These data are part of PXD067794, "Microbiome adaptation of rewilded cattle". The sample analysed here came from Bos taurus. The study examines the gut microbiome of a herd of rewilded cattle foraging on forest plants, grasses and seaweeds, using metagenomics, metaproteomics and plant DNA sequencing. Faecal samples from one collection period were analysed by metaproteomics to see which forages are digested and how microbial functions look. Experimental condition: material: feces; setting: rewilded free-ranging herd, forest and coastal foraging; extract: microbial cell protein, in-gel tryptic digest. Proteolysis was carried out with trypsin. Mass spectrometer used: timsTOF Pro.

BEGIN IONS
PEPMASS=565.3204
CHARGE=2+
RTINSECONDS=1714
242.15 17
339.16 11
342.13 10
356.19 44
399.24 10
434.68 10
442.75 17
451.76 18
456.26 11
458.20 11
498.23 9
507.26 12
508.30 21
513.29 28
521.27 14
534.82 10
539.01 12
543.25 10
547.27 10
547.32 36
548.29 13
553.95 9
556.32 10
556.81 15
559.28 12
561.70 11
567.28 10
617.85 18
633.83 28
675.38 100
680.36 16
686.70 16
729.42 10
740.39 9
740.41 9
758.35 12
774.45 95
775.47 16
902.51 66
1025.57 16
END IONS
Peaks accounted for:
547.32 y5
675.38 y6 +Q
774.45 y7 +V
902.51 y8 +Q
451.76 y8²⁺
508.30 y9²⁺ +L
356.19 b3 +NLQ
442.75 y8-H2O²⁺
339.16 b3-NH3
556.32 precursor-H2O²⁺
556.81 precursor-NH3²⁺
242.15 internal LQ
Peptide candidates:
* NLQVQSLATR (0.99)
Modified residues: none; Molecular formula: C47H84N16O16; Mass error: +1.0 ppm; Share of listed intensity explained: 55%; Species: Bos taurus; Neutral mass: 1128.626 Da; Specificity: one end was not made by the enzyme; Order not shown by the fragments: S6-R10